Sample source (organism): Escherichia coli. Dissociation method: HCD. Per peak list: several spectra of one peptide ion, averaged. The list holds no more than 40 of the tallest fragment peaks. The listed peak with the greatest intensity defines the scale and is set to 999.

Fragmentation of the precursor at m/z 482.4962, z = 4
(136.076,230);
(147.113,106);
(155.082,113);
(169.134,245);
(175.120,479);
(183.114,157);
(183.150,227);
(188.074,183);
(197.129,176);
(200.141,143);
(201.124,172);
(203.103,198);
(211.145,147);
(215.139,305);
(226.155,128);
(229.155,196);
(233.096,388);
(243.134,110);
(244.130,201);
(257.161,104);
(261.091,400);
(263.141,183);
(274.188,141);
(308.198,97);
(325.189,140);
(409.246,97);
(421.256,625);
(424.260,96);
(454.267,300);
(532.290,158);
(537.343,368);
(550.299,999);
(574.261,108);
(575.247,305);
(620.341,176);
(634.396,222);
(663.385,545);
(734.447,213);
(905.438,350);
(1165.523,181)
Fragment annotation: 175.120 -> y1 +R, 274.188 -> y2 +V, 421.256 -> y3 +F, 550.299 -> y4 +E, 663.385 -> y5 +L, 261.091 -> b2 +ME, 1165.523 -> b10, 257.161 -> y2-NH3, 532.290 -> y4-H2O, 574.261 -> b5-NH3, 233.096 -> a2, 203.103 -> TT internal, 215.139 -> LE-CO internal, 226.155 -> KP internal, 243.134 -> LE internal, 575.247 -> PSFQD internal
Match: METTKPSFQDVLEFVR (very strong, 99%)
Chemical formula: C86H135N21O27S; Matched intensity: 53%; Bonds covered: 7 of 15; Species: Escherichia coli; Stretches of unproven order: M1-E2, T3-D10